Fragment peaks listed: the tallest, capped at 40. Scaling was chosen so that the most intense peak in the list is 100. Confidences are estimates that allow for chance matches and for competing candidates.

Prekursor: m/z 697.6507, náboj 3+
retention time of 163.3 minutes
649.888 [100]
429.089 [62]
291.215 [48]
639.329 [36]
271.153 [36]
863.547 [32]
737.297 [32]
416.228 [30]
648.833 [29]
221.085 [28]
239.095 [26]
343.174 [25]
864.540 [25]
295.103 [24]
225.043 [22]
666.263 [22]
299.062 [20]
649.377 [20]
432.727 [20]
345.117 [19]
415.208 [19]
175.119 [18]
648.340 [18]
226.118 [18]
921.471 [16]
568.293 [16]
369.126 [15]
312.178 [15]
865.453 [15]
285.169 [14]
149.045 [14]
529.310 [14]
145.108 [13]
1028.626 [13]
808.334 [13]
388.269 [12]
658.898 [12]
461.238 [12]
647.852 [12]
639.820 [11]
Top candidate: (+144.10)-ES(+79.97)PGAAATSSSGPQAQQHR [99%]
Modifications: an iTRAQ 4-plex tag on the N-terminus and phosphorylation on S2 | Formula: C78[13C]3H132N28[15N]O34P | Theoretical neutral mass: 2089.9300 Da | Cleavages seen: 9 of 18 | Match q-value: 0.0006 | From protein: 7SK snRNA methylphosphate capping enzyme (MEPCE, Q7L2J0) | Residues: 68-86
Assignments:
cleaved tag: 145.108
y1: 175.119
PGA internal: 226.118
y2: 312.178
b2-H3PO4: 343.174
y7 2+: 432.727
y8 2+: 461.238
y4: 568.293
y5: 639.329
b5: 666.263
b6: 737.297
b7: 808.334
y8: 921.471

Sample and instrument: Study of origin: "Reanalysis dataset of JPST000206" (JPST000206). Sample species: Homo sapiens. Sample details: strain: HCT116; material: cells; extract: IMAC phosphopeptide enrichment; itraq mix: metastatic clone (116, 117) and non-metastatic parent clone (114, 115). Proteins were digested with trypsin. What were the spectra measured on? LTQ Orbitrap Velos.